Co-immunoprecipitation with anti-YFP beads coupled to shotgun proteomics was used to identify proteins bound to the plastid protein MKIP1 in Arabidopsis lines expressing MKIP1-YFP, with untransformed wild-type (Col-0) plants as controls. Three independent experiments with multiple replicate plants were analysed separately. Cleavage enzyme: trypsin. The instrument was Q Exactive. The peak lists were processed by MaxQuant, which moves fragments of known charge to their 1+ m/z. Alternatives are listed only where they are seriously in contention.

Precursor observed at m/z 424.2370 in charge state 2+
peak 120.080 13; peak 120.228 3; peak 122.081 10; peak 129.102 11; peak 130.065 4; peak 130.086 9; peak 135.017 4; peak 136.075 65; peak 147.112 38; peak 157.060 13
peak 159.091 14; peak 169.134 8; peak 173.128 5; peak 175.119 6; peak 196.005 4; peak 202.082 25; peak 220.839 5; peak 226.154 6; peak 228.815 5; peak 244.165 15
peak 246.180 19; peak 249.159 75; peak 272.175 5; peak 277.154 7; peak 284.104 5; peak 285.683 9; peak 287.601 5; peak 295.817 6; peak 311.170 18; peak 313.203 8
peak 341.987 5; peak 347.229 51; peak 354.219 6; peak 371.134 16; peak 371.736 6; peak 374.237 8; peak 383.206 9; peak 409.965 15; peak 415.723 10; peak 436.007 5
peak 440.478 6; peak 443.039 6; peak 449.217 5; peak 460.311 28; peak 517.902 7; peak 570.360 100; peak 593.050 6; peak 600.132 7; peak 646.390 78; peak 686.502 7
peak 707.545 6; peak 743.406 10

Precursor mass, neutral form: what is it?
846.459 Da. Working: subtract the proton mass 1.00728 from the m/z, then multiply by 2.

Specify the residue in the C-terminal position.
That is lysine (K).

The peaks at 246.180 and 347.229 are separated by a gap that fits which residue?
Subtraction gives 101.049, which matches the residue mass of threonine (T) (101.048).

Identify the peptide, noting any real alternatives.
SNWLTVK [confident]

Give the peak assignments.
| m/z | ion |
|---|---|
| 646.390 | y5 |
| 347.229 | y3 |
| 147.112 | y1 |
| 460.311 | y4 |
| 202.082 | b2 |
| 246.180 | y2 |
| 371.134 | b3-NH3 |
| 159.091 | W immonium |
| 129.102 | y1-H2O |
| 415.723 | parent-NH3^2 |
| 743.406 | y6-NH3 |
| 130.086 | y1-NH3 |

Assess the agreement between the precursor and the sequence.
The m/z calculates to 424.2373, so the error is -0.6 ppm.